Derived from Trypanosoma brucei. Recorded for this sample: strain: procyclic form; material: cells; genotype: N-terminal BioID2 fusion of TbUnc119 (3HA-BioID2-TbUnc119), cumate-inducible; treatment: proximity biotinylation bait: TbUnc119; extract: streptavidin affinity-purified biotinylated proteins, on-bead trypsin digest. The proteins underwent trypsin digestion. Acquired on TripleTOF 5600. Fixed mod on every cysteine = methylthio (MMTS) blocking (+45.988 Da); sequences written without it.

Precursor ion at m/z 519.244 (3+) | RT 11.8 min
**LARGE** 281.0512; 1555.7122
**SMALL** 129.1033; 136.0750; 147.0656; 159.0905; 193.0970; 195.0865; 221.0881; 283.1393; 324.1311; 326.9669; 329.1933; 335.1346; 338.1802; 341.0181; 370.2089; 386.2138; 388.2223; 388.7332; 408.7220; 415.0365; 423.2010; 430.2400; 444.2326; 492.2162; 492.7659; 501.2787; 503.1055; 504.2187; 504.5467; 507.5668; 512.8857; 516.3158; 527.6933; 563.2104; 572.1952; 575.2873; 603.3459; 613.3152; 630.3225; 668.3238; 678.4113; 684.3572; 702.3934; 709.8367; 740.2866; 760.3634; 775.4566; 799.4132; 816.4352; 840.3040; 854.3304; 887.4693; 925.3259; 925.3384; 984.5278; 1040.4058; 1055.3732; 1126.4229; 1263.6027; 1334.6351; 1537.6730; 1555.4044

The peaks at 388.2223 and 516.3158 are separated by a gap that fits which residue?
The peaks are 128.0935 apart, matching lysine (K) with residue mass 128.0950.

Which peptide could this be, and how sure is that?
HGEVCPANWKPGSK
P(correct): 0.99
Runners-up: none

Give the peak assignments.
mz,ion
129.1033,y1-H2O
159.0905,W immonium
195.0865,b2
283.1393,internal-PAN
324.1311,b3
370.2089,y4-H2O
388.2223,y4
408.7220,y7(2+)
423.2010,b4
492.7659,y9(2+)
516.3158,y5
572.1952,b5
702.3934,y6
709.8367,y13(2+)
740.2866,b7
799.4132,y7-NH3
816.4352,y7
854.3304,b8
887.4693,y8
984.5278,y9
1040.4058,b9
1555.7122,p

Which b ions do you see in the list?
b2, b3, b4, b5, b7, b8 and b9.